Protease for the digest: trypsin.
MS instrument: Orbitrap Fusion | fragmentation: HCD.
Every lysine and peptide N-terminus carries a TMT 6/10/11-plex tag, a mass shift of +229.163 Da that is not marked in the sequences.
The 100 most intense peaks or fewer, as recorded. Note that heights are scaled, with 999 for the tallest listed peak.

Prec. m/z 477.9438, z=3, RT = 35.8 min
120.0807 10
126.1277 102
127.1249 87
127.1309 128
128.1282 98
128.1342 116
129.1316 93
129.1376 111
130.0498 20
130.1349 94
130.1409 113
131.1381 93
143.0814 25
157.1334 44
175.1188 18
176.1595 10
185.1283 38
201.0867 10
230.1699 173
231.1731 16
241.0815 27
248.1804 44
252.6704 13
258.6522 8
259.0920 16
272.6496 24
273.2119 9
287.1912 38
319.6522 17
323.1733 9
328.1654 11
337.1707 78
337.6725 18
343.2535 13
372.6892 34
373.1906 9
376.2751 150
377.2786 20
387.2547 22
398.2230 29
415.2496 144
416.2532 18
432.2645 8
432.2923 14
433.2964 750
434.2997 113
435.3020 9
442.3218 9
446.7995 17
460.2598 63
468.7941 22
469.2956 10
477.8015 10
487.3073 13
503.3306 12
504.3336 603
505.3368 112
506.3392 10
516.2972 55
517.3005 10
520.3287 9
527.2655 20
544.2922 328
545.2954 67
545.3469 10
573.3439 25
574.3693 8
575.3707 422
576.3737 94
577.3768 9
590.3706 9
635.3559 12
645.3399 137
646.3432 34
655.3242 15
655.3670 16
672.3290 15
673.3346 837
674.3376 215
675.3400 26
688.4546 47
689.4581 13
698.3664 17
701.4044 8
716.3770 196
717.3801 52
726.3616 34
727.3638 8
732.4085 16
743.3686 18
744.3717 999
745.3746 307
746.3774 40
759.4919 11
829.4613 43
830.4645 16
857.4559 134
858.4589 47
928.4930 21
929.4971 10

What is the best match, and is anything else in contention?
{"GQEEALAAGK": "confident"}

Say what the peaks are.
376.28 -> y(1)+; 433.30 -> y(2)+; 504.33 -> y(3)+; 252.67 -> y(3)++; 575.37 -> y(4)+; 688.45 -> y(5)+; 759.49 -> y(6)+; 287.19 -> b(1)+; 415.25 -> b(2)+; 544.29 -> b(3)+; 673.33 -> b(4)+; 744.37 -> b(5)+; 857.46 -> b(6)+; 928.49 -> b(7)+; 487.31 -> y(3)-NH3+; 398.22 -> b(2)-NH3+; 527.27 -> b(3)-NH3+; 655.32 -> b(4)-H2O+; 726.36 -> b(5)-H2O+; 387.25 -> a(2)+; 516.30 -> a(3)+; 645.34 -> a(4)+; 716.38 -> a(5)+; 829.46 -> a(6)+; 143.08 -> int. AA; 157.13 -> int. AL-CO; 185.13 -> int. AL; 201.09 -> int. EA; 241.08 -> int. EE-H2O; 259.09 -> int. EE; 230.17 -> cleaved tag; 126.13 -> reporter ion; 127.12 -> reporter ion; 127.13 -> reporter ion; 128.13 -> reporter ion; 128.13 -> reporter ion; 129.13 -> reporter ion; 129.14 -> reporter ion; 130.13 -> reporter ion; 130.14 -> reporter ion; 131.14 -> reporter ion; 231.17 -> cleaved tag isotope; 377.28 -> y(1)+ isotope; 416.25 -> b(2)+ isotope; 434.30 -> y(2)+ isotope; 435.30 -> y(2)+ 2nd isotope; 505.34 -> y(3)+ isotope; 506.34 -> y(3)+ 2nd isotope; 517.30 -> a(3)+ isotope; 545.30 -> b(3)+ isotope; 576.37 -> y(4)+ isotope; 577.38 -> y(4)+ 2nd isotope; 646.34 -> a(4)+ isotope; 674.34 -> b(4)+ isotope; 675.34 -> b(4)+ 2nd isotope; 689.46 -> y(5)+ isotope; 717.38 -> a(5)+ isotope; 727.36 -> b(5)-H2O+ isotope; 745.37 -> b(5)+ isotope; 746.38 -> b(5)+ 2nd isotope; 830.46 -> a(6)+ isotope; 858.46 -> b(6)+ isotope; 929.50 -> b(7)+ isotope